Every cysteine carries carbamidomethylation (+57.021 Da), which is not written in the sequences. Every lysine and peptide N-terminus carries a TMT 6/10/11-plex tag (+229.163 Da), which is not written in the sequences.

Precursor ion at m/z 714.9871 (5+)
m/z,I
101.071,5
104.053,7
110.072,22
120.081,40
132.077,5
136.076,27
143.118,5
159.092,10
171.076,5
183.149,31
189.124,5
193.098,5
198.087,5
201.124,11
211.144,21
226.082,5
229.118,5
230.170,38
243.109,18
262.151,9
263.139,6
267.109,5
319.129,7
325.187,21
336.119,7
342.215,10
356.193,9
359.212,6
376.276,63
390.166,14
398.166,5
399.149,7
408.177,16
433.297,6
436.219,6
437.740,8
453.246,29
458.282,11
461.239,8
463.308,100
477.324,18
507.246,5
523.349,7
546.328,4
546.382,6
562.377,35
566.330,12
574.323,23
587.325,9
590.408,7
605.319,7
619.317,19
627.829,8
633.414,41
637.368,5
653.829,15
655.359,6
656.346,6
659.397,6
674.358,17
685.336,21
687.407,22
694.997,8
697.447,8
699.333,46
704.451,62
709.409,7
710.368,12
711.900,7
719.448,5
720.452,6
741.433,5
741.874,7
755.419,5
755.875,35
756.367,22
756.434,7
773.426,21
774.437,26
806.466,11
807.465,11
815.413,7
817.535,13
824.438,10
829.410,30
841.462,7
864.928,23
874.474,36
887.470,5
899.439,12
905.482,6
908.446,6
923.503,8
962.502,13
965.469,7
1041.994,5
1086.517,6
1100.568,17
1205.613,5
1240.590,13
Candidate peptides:
- EVESVTPEHCIFASNTSALPINQIAAVSK, probability 0.99
Mass error: +5.2 ppm
Explained intensity: 62%
Bonds covered: 20 of 28
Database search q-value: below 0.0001
Protein: Trifunctional enzyme subunit alpha, mitochondrial (Hadha, Q8BMS1)
Location: 461-489
Observed mass: 3569.899 Da
Stretches of unproven order: P7-E8, T16-Q23
Marked peaks: 376.28 is y1, 463.31 is y2, 562.38 is y3, 633.41 is y4, 704.45 is y5, 817.54 is y6, 359.21 is b1, 458.28 is b2, 587.33 is b3, 674.36 is b4, 773.43 is b5, 874.47 is b6, 1100.57 is b8, 619.32 is b9^2, 699.33 is b10^2, 755.88 is b11^2, 829.41 is b12^2, 864.93 is b13^2, 908.45 is b14^2, 965.47 is b15^2, 656.35 is b4-H2O, 755.42 is b5-H2O, 899.44 is b14-H2O^2, 1086.52 is b18-NH3^2, 183.15 is int LP-CO, 201.12 is int VT, 211.14 is int LP, 229.12 is int VE, 243.11 is int NQ, 267.11 is int EH, 325.19 is int PIN, 356.19 is int INQ, 453.25 is int PINQ, 566.33 is int PINQI, 637.37 is int PINQIA, 101.07 is Imm-Q, 110.07 is Imm-H, 120.08 is Imm-F, 230.17 is tag ion
Likely also present: LSQTFPNADFAEITK, charge 3, m/z 714.06; its peaks: 477.32 is y2, 590.41 is y3, 659.40 is b4, 719.45 is y4, 806.47 is b5

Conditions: Sampled organism(s): Mus musculus. For digestion, trypsin was used. These spectra were measured on Q Exactive HF.